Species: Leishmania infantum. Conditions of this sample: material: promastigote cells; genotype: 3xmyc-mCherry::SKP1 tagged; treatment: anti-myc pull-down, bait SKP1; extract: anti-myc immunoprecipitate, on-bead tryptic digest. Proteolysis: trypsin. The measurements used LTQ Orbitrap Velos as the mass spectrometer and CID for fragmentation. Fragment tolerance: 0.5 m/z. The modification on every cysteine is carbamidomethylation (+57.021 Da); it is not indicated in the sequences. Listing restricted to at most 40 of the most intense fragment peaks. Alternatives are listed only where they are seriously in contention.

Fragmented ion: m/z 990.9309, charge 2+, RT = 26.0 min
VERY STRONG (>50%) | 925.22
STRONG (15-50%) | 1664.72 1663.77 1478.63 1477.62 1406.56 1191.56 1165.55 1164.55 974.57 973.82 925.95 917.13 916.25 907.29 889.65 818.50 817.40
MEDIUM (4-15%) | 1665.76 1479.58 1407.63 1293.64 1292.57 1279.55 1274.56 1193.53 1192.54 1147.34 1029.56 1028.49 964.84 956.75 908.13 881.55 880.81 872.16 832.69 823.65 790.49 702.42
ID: SGSSFHVDPNYTNAWNAN (99%)
PTMs: none; Elemental formula: C86H117N25O30; Species: Leishmania infantum; Cleavage: one end was not made by the enzyme; Stretches of unproven order: S1-V7, P9-N10
Assignments: 790.49 y7, 1164.55 y10, 1279.55 y11, 702.42 b7, 817.40 b8, 1028.49 b10, 1191.56 b11, 1292.57 b12, 1406.56 b13, 1477.62 b14, 1663.77 b15, 889.65 b16^2, 925.22 b17^2, 1274.56 b12-H2O, 818.50 b8 M+1, 1165.55 y10 M+1, 1192.54 b11 M+1, 1293.64 b12 M+1, 1407.63 b13 M+1, 1478.63 b14 M+1, 1664.72 b15 M+1